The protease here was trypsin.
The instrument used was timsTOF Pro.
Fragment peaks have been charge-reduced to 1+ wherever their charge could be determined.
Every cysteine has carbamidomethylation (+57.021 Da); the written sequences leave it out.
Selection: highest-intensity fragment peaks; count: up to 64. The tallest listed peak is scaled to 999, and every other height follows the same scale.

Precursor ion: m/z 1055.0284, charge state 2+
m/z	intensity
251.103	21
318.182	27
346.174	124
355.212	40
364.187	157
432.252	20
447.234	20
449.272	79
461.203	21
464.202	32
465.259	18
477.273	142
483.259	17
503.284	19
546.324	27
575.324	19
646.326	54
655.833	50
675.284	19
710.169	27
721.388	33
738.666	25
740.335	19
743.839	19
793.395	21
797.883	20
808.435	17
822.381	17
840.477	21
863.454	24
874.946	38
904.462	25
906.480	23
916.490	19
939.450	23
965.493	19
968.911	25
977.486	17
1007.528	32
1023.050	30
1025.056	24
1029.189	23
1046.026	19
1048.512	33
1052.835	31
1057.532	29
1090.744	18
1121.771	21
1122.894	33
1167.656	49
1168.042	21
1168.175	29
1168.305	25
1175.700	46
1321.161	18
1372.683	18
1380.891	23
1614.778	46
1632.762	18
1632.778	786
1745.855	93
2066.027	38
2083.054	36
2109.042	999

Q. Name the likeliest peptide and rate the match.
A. YSLLPFW[+31.9898]YTLFYQAHK, probability 0.90

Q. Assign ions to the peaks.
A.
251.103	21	b2
318.182	27	?
346.174	124	b3-H2O
355.212	40	y3
364.187	157	b3
432.252	20	?
447.234	20	?
449.272	79	a4
461.203	21	?
464.202	32	?
465.259	18	y4-H2O
477.273	142	b4
483.259	17	y4
503.284	19	?
546.324	27	?
575.324	19	?
646.326	54	y5
655.833	50	?
675.284	19	?
710.169	27	?
721.388	33	b6
738.666	25	?
740.335	19	?
743.839	19	?
793.395	21	y6
797.883	20	?
808.435	17	?
822.381	17	?
840.477	21	?
863.454	24	?
874.946	38	?
904.462	25	?
906.480	23	y7
916.490	19	?
939.450	23	b7
965.493	19	?
968.911	25	?
977.486	17	?
1007.528	32	y8
1023.050	30	?
1025.056	24	?
1029.189	23	?
1046.026	19	precursor-H2O 2+
1048.512	33	?
1052.835	31	?
1057.532	29	?
1090.744	18	?
1121.771	21	?
1122.894	33	?
1167.656	49	?
1168.042	21	?
1168.175	29	?
1168.305	25	?
1175.700	46	?
1321.161	18	?
1372.683	18	?
1380.891	23	?
1614.778	46	y12-H2O
1632.762	18	?
1632.778	786	y12
1745.855	93	y13
2066.027	38	?
2083.054	36	?
2109.042	999	precursor

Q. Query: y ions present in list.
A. y3, y4, y5, y6, y7, y8, y12 and y13.

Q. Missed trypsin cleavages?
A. No site was missed.